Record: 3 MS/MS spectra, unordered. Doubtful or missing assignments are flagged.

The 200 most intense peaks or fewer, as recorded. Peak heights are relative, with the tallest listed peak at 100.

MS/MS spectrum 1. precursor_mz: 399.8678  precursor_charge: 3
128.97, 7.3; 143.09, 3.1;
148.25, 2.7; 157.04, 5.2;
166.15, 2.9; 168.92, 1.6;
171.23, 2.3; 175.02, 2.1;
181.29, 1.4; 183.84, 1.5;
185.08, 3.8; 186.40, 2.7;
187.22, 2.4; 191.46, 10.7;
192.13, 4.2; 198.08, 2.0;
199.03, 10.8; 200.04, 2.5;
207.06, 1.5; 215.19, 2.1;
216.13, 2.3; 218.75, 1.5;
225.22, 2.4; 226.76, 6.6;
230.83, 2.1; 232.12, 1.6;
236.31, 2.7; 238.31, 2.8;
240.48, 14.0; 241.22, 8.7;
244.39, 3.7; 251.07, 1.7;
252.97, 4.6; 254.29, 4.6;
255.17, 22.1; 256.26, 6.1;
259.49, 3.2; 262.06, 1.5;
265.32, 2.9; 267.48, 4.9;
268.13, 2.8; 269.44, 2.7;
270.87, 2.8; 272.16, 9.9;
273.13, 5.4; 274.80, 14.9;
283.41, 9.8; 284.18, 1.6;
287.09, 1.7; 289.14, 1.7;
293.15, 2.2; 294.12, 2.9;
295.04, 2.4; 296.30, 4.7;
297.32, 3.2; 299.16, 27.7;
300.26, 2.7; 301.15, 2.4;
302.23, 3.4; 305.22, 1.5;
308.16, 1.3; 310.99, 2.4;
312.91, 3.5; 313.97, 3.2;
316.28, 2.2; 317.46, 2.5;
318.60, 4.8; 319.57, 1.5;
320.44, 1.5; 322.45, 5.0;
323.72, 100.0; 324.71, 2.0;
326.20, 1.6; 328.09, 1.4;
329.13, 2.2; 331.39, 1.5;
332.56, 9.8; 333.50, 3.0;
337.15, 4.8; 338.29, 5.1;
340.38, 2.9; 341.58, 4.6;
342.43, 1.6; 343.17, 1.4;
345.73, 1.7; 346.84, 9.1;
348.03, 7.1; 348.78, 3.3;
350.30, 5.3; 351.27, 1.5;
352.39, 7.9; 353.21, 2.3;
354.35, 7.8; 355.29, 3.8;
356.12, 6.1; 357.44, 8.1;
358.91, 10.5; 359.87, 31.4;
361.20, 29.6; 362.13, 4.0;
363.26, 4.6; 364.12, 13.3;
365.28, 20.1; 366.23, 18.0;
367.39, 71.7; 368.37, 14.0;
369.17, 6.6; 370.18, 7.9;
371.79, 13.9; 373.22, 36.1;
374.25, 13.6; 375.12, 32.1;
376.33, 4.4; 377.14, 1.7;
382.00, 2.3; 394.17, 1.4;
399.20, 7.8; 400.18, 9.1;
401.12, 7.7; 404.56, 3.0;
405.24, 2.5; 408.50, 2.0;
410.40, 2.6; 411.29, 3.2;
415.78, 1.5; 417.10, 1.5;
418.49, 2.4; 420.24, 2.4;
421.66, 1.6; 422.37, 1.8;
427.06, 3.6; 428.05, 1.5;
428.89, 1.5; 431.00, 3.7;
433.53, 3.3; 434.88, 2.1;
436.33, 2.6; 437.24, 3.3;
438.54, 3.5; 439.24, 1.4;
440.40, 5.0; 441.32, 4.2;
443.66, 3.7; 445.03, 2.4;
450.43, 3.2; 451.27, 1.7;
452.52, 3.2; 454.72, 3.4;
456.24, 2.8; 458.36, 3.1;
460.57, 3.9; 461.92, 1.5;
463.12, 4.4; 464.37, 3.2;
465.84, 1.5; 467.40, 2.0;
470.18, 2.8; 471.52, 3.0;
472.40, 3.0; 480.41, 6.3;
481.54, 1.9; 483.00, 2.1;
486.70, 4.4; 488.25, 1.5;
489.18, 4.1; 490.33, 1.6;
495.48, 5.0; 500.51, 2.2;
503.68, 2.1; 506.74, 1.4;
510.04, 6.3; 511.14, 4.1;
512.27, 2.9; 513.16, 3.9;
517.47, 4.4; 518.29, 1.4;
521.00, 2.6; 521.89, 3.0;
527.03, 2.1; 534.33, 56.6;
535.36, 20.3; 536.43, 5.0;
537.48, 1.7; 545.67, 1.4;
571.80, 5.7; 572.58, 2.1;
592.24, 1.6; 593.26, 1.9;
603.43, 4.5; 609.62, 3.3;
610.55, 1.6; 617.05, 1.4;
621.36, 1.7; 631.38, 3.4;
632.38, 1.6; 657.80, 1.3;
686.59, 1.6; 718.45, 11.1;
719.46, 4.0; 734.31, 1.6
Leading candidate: RRS(ph)PSPVYR
P(correct): 85%
Alternatives: RRSPS(ph)PVYR (5%)
Positional isomers that this scan does not fully resolve.
Matched peaks (top candidate):
  437.24 y3+
  534.33 y4+
  718.45 y6+
  359.87 y6++
  323.72 b5-H2O++
  240.48 b4-H3PO4++ or b3++
  332.56 b5++ or b6-H3PO4++
  367.39 parent-H3PO4+++
  535.36 y4+ iso1
  719.46 y6+ iso1

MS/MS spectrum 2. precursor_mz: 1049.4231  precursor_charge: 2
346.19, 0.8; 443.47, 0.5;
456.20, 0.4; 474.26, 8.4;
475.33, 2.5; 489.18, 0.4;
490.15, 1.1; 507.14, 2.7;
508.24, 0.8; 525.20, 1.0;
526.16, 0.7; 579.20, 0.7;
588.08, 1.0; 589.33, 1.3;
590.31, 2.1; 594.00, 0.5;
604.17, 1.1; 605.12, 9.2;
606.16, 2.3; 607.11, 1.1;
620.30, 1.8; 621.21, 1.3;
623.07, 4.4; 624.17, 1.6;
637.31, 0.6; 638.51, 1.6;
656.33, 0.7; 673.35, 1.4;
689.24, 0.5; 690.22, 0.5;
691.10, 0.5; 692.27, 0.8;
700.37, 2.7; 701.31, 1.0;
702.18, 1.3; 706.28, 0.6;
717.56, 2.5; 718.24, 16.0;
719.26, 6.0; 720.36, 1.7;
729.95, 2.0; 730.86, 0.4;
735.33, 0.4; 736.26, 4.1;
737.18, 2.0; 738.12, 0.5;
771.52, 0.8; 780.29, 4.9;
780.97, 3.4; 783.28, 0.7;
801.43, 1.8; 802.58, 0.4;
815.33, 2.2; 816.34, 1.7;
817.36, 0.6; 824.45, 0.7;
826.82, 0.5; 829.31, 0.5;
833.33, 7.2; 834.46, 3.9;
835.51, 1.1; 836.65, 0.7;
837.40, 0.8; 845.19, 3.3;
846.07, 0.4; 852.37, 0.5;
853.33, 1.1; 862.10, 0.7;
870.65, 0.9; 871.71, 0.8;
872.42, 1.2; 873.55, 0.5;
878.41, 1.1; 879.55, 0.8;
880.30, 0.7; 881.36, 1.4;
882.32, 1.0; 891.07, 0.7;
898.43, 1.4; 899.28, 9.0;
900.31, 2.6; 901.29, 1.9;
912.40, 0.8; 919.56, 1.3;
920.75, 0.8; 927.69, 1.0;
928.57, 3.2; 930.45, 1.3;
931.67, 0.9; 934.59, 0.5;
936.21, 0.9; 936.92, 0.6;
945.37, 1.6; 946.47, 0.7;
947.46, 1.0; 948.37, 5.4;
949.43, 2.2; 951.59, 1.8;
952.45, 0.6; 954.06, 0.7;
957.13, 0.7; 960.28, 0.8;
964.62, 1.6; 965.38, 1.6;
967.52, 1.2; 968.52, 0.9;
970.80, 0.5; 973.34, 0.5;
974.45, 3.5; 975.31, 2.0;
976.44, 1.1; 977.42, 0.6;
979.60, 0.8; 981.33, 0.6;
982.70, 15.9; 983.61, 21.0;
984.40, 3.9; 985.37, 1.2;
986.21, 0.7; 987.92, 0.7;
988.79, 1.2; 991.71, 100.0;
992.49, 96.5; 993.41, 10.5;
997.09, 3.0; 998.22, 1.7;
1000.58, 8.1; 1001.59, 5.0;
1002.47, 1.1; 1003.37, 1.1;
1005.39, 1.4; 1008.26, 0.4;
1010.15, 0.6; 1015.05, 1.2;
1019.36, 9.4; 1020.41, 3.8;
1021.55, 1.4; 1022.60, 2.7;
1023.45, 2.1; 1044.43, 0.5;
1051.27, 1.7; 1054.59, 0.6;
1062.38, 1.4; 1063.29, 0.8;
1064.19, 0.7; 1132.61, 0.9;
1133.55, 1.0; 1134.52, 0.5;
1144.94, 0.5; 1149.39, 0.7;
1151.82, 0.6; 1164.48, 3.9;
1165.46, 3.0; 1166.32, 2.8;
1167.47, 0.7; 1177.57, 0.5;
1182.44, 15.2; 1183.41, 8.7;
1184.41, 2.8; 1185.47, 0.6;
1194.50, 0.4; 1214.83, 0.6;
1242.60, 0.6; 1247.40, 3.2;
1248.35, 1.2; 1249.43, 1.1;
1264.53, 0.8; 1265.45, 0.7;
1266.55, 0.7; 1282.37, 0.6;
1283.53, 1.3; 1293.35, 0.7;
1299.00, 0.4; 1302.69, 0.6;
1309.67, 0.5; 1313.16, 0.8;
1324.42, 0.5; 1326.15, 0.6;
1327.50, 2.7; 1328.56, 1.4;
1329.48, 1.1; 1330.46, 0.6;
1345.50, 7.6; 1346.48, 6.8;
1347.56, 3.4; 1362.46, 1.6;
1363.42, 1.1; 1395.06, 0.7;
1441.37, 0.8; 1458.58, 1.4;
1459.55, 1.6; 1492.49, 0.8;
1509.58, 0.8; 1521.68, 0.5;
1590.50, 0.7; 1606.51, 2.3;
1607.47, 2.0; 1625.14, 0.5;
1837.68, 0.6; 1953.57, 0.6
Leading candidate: QNS(ph)ETLYYADDEDGNRK
P(correct): 98%
Matched peaks:
  474.26 y4+
  718.24 y6+
  833.33 y7+
  948.37 y8+
  1019.36 y9+
  1182.44 y10+
  1345.50 y11+
  780.29 y13++
  928.57 y15++
  700.37 y6-H2O+
  815.33 y7-H2O+
  1164.48 y10-H2O+
  1327.50 y11-H2O+
  623.07 b5-NH3+
  736.26 b6-NH3+
  899.28 b7-NH3+
  1247.40 b10-H2O+
  1606.51 b13-H2O+
  1000.58 parent-H3PO4++
  475.33 y4+ iso1
  624.17 b5-NH3+ iso1
  719.26 y6+ iso1
  737.18 b6-NH3+ iso1
  834.46 y7+ iso1
  900.31 b7-NH3+ iso1
  949.43 y8+ iso1
  1020.41 y9+ iso1
  1183.41 y10+ iso1
  1328.56 y11-H2O+ iso1
  1346.48 y11+ iso1

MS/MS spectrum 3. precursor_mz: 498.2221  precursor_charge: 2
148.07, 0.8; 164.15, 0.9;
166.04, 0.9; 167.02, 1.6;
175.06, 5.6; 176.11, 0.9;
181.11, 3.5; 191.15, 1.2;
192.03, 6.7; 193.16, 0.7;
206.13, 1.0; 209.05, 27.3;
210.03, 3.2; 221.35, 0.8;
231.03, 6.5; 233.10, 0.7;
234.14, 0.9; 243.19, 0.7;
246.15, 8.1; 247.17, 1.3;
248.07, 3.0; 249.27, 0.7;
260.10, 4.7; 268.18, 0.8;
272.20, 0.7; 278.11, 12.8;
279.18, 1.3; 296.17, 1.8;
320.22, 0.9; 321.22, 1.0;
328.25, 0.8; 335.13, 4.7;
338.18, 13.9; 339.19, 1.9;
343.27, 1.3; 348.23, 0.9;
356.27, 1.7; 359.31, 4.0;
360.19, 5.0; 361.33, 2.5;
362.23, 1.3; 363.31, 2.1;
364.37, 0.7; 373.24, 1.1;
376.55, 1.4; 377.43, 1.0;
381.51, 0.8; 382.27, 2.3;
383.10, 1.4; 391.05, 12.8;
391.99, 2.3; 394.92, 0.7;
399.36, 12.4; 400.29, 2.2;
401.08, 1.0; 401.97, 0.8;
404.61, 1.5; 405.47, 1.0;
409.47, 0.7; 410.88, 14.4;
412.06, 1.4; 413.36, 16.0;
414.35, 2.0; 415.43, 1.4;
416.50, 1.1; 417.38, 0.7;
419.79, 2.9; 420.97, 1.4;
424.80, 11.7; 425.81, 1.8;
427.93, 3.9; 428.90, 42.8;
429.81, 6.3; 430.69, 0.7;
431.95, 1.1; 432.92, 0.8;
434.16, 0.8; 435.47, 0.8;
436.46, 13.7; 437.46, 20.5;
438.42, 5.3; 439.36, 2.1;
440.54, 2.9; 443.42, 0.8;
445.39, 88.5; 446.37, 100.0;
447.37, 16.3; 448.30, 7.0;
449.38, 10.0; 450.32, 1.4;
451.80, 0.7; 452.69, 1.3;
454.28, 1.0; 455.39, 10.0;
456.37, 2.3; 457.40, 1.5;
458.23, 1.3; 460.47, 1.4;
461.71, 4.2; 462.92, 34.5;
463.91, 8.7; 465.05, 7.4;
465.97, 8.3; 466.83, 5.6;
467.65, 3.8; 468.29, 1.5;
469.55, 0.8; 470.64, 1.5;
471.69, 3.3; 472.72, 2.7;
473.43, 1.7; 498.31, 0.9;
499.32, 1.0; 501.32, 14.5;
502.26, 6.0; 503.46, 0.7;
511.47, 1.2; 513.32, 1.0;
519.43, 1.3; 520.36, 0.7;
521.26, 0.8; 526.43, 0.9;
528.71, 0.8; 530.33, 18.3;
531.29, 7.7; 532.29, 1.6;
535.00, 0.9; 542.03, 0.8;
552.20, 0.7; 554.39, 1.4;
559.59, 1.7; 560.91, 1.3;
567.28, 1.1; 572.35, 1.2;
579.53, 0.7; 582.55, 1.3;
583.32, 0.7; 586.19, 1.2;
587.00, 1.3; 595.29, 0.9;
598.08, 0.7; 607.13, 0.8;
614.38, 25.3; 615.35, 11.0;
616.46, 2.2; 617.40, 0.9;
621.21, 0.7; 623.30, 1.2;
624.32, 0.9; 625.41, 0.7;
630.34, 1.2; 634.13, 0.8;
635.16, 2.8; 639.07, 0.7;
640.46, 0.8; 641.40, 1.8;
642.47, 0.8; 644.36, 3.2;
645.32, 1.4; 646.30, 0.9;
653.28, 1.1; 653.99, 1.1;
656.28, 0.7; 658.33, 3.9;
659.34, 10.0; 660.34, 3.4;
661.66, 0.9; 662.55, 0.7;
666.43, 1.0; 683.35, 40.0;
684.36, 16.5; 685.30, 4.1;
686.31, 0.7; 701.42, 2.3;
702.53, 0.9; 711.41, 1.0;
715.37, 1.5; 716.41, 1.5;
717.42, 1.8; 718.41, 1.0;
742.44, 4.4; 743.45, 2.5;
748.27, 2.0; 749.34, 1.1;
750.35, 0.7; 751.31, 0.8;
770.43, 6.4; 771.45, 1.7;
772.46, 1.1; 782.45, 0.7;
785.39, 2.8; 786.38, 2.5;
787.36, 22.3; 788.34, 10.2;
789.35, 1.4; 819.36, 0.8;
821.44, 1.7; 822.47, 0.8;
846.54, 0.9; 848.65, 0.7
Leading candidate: FFPS(ph)VYR
P(correct): 55%
Matched peaks:
  175.06 y1+
  338.18 y2+
  437.46 y3+
  701.42 y5+
  424.80 y6++
  658.33 b5+
  449.38 parent-H3PO4++
  438.42 y3+ iso1
  702.53 y5+ iso1

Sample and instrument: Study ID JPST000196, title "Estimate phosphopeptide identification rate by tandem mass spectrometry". Taxonomy: Arabidopsis thaliana. Sample details: material: whole cell extract phosphopeptides; treatment: in vitro kinase reaction with SnRK2.6; extract: phosphopeptide enrichment; atp label: 16O4-ATP and 18O4-ATP reactions mixed. Proteolytic enzyme: trypsin. Instrument: LTQ Orbitrap Velos. Fragment masses are of low resolution, good to about 0.5 m/z.